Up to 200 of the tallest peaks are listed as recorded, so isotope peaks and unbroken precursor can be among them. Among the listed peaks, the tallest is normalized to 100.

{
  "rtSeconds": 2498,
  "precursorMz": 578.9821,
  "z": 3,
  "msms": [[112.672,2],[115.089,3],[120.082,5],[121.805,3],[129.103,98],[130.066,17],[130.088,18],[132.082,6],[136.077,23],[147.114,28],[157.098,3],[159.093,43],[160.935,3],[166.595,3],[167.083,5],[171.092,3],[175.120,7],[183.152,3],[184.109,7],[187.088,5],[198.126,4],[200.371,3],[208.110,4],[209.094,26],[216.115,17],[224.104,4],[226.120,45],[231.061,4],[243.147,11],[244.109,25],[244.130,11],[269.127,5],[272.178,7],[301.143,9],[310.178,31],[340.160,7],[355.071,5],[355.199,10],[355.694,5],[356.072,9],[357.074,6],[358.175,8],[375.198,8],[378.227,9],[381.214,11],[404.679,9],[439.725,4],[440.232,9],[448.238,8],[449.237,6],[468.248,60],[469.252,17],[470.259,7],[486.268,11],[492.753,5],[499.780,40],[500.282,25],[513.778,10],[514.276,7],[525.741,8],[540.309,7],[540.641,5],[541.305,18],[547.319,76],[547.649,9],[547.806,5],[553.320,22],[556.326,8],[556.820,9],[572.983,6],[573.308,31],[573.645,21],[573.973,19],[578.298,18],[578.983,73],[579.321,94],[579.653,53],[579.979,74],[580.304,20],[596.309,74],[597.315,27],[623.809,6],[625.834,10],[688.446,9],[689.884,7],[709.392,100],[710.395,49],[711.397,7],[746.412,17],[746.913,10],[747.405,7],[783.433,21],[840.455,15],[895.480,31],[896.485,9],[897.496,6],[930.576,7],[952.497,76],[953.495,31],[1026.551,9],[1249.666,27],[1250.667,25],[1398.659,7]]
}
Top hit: SRNKPSLGWLQSAYK - 0.90
Monoisotopic mass: 1733.9213 Da
Backbone bonds with an ion: 10 of 14
From protein: Rho GTPase-activating protein 8 (ARHGAP8, P85298)
Taxon: Homo sapiens
Order not shown by the fragments: S1-R2, N3-K4, P5-L7
Explained peaks: 147.114 is y1 +K | 310.178 is y2 +Y | 381.214 is y3 +A | 468.248 is y4 +S | 596.309 is y5 +Q | 709.392 is y6 +L | 355.199 is y6++ | 895.480 is y7 +W | 448.238 is y7++ | 952.497 is y8 +G | 1249.666 is y11 +PSL | 746.412 is y13++ +NK | 1026.551 is b9 | 513.778 is b9++ | 129.103 is y1-H2O | 130.088 is y1-NH3 | 439.725 is y7-NH3++ | 625.834 is b11-NH3++ | 572.983 is p-H2O+++ | 573.308 is p-NH3+++ | 578.983 is p+++ | 216.115 is internal GW-CO | 243.147 is internal NK | 244.109 is internal GW | 136.077 is immonium Y | 159.093 is immonium W | 469.252 is y4 13C | 470.259 is y4 13C2 | 514.276 is b9++ 13C | 573.645 is p-NH3+++ 13C | 579.321 is p+++ 13C | 579.653 is p+++ 13C2 | 597.315 is y5 13C | 710.395 is y6 13C | 711.397 is y6 13C2 | 746.913 is y13++ 13C | 896.485 is y7 13C | 897.496 is y7 13C2 | 953.495 is y8 13C | 1250.667 is y11 13C

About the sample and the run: Species of origin: Homo sapiens. Fragmentation mode: HCD.